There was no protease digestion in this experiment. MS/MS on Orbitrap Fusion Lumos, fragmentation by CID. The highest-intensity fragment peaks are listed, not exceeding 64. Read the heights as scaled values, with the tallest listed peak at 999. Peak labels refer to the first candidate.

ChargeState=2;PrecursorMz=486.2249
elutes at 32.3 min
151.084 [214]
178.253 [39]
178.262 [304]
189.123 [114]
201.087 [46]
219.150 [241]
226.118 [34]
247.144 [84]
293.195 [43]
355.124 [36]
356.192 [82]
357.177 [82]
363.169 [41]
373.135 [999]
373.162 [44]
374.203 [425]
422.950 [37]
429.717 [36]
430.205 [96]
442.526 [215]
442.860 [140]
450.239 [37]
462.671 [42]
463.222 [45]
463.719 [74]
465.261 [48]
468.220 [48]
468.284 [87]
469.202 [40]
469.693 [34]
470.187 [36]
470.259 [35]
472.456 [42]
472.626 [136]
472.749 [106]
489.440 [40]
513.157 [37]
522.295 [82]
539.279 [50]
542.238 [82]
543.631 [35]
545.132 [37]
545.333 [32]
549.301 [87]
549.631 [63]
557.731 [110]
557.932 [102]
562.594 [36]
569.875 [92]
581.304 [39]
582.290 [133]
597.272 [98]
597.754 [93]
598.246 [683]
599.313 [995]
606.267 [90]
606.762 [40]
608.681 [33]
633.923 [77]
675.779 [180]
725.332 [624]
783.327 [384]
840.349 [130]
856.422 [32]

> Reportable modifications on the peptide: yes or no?
None.

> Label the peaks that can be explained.
- y2, 189.123
- b2, 201.087
- int. PQ, 226.118
- b4-H2O, 355.124
- y4-H2O, 356.192
- y4-NH3, 357.177
- b4, 373.135
- y4, 374.203
- int. PQGQG, 468.220
- b5, 470.187
- y6-NH3, 582.290
- b6, 598.246
- y6, 599.313
- b8, 783.327
- b9, 840.349

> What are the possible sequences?
1. AEGDPQGQGL (prob. 0.99)

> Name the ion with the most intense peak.
What appears at m/z 373.135 is b4, namely the first 4 residues (AEGD), charge 1+.

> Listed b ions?
b2, b4, b5, b6, b8 and b9.

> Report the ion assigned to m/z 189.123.
m/z 189.123, ion y2, the last 2 residues (GL), charge 1+.